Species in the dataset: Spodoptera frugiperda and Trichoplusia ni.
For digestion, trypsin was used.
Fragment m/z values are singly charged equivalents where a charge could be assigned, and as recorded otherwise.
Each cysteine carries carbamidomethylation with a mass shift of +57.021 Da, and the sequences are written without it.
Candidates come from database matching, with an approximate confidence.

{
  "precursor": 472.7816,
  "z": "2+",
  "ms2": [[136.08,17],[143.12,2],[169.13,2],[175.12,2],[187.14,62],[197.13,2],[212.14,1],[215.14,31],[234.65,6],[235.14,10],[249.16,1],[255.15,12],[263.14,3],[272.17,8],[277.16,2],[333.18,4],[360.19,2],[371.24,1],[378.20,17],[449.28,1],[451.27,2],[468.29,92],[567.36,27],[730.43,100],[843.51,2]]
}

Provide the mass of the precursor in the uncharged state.
943.549 Da, i.e. (m/z − 1.00728) × 2.

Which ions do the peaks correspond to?
y1 +R at 175.12; y2 +P at 272.17; y3 +V at 371.24; y4 +P at 468.29; y4 2+ at 234.65; y5 +V at 567.36; y6 +Y at 730.43; y7 +L at 843.51; b2 +TL at 215.14; b3 +Y at 378.20; y2-NH3 at 255.15; y4-NH3 at 451.27; b2-H2O at 197.13; b3-H2O at 360.19; a2 at 187.14; internal YV-CO at 235.14; internal LY-CO at 249.16; internal YV at 263.14; internal LY at 277.16; Y immonium at 136.08

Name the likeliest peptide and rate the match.
TLYVPVPR [firm]

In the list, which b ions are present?
b2 and b3.

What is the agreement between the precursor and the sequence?
Error in ppm: -0.5 (calculated m/z 472.7818).

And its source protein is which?
Methenyltetrahydrofolate synthase domain-containing protein (LOC118270291, A0A2H1VFF3, Spodoptera frugiperda), residues 97 to 104; the same sequence is also encoded elsewhere (other genes: 2).